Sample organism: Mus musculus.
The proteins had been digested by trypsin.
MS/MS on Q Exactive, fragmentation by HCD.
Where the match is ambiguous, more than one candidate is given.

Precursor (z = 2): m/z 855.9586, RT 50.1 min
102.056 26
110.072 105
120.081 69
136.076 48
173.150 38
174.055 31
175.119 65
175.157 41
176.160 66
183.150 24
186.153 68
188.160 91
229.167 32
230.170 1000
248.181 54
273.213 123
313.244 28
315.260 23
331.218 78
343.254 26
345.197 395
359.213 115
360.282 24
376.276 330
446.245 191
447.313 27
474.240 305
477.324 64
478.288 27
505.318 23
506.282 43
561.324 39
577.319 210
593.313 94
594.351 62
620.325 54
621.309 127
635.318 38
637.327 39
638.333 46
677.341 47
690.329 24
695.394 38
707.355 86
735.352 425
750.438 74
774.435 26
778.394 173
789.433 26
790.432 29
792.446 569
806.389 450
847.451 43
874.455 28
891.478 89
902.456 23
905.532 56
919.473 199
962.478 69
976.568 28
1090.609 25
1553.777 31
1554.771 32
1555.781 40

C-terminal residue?
K, that is, lysine.

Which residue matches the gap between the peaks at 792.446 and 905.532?
The two peaks differ by 113.086; this matches leucine or isoleucine (L/I), residue mass 113.084.

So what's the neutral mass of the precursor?
Multiplying (m/z − 1.00728) by 2 gives a neutral mass of 1709.903 Da.

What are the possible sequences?
(+229.16)-DEFNALPTW(+31.99)K(+229.16)
Estimated probability: 0.90

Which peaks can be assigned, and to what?
102.056 imm. E | 120.081 imm. F | 230.170 intact tag | 345.197 b1 | 376.276 y1 | 446.245 a2 | 474.240 b2 | 577.319 y2-NH3 | 593.313 a3 | 594.351 y2 | 621.309 b3 | 695.394 y3 | 707.355 a4 | 735.352 b4 | 774.435 y4-H2O | 778.394 a5 | 792.446 y4 | 806.389 b5 | 847.451 prec-NH3++ | 891.478 a6 | 905.532 y5 | 919.473 b6 | 976.568 y6 | 1090.609 y7

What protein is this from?
Supervillin (Svil, Q8K4L3), residues 2150 to 2159.

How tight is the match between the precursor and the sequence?
Calculated m/z: 855.9588; error: -0.2 ppm.

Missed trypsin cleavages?
Zero.